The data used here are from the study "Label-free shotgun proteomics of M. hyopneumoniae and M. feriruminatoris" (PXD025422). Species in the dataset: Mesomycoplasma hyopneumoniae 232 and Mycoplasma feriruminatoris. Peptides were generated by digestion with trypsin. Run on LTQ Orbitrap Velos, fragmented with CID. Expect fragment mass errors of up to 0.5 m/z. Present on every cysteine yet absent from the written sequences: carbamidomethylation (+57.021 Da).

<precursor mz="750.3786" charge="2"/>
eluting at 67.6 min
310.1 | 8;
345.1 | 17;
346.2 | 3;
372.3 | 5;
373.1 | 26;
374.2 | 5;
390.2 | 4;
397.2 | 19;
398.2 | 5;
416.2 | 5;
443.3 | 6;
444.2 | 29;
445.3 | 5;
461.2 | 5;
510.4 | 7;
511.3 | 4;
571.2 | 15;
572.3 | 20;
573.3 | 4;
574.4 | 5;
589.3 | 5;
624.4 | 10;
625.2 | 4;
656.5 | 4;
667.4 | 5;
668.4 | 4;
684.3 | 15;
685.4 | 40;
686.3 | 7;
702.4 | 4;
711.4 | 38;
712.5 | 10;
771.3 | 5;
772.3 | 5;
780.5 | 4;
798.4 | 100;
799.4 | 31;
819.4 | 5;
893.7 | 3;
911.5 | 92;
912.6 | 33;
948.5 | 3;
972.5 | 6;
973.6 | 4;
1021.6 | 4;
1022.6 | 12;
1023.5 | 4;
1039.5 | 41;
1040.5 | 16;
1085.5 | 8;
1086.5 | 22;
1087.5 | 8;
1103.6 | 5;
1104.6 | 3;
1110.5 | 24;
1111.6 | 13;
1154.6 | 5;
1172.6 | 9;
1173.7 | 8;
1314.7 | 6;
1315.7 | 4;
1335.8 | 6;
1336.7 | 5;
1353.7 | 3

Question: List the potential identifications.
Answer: QGGFAQLSSNISYK (99%)

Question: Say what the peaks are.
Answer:
mz,ion
310.1,y2
372.3,b4-H2O
373.1,b4-NH3
374.2,b4-NH3 13C
390.2,b4
397.2,y3
398.2,y3 13C
443.3,b5-H2O
444.2,b5-NH3
445.3,b5-NH3 13C
461.2,b5
510.4,y4
571.2,b6-H2O
572.3,b6-NH3
573.3,b6-NH3 13C
589.3,b6
624.4,y5
625.2,y5 13C
684.3,b7-H2O
685.4,b7-NH3
702.4,b7
711.4,y6
712.5,y6 13C
771.3,b8-H2O
780.5,y7-H2O
798.4,y7
799.4,y7 13C
911.5,y8
912.6,y8 13C
972.5,b10-H2O
1021.6,y9-H2O
1022.6,y9-NH3
1023.5,y9-NH3 13C
1039.5,y9
1040.5,y9 13C
1085.5,b11-H2O
1086.5,b11-NH3
1087.5,b11-NH3 13C
1103.6,b11
1104.6,b11 13C
1110.5,y10
1111.6,y10 13C
1172.6,b12-H2O
1173.7,b12-H2O 13C
1314.7,y12
1315.7,y12 13C

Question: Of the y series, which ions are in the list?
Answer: y2, y3, y4, y5, y6, y7, y8, y9, y10 and y12.